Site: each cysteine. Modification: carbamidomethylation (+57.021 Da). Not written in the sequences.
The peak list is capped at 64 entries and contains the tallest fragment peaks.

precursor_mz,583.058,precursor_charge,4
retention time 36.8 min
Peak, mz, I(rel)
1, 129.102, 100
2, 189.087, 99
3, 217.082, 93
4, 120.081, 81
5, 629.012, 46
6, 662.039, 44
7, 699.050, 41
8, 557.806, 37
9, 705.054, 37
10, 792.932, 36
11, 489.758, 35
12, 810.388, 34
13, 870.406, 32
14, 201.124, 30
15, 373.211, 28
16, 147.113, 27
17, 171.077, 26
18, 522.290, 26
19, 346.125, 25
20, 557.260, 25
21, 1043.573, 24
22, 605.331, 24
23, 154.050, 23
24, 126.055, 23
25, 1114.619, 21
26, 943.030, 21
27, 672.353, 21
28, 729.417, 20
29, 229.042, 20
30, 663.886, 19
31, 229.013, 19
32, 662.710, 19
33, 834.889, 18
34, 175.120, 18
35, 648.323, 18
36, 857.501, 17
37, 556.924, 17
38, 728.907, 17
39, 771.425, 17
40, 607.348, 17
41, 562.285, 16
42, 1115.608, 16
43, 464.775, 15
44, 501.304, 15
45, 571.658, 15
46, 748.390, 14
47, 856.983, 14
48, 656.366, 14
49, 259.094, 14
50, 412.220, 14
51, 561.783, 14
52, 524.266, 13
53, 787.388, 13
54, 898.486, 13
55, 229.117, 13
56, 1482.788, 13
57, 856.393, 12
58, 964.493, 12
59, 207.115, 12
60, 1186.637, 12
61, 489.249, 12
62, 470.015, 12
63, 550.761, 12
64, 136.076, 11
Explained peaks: y1 +K = 147.113 | y3 +PE = 373.211 | y4 +K = 501.304 | y6 +VE = 729.417 | y7 +K = 857.501 | y8^2 +A = 464.775 | y9 +D = 1043.573 | y9^2 = 522.290 | y10 +A = 1114.619 | y10^2 = 557.806 | y11^2 +V = 607.348 | y12^2 +L = 663.886 | y14^2 +EE = 792.932 | y15^2 +K = 856.983 | y15^3 = 571.658 | y16^3 +T = 605.331 | y17^2 +A = 943.030 | y17^3 = 629.012 | y18^3 +V = 662.039 | y19^3 +E = 705.054 | b2 +SE = 217.082 | b3 +E = 346.125 | y1-H2O = 129.102 | y16-H2O^2 = 898.486 | b8-H2O = 856.393 | a2 = 189.087 | int. EV-CO = 201.124 | int. EV = 229.117 | int. EE = 259.094
Assignment: SEEVATKEELVADAKVEKPEK, probability 99%
Mods: none | Elemental formula: C100H169N25O38 | Calculated mass: 2328.2060 Da | Cleavages seen: 16 of 20 | Source protein: Neurofilament medium polypeptide (NEFM, P07197)

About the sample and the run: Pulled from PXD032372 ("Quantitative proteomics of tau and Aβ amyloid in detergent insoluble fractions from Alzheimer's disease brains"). The biological source of the sample is Homo sapiens. Experimental condition: material: frontal cortex; clinical group: Alzheimer's disease. Digestion protease: trypsin. Data were collected with HCD fragmentation on Orbitrap Eclipse.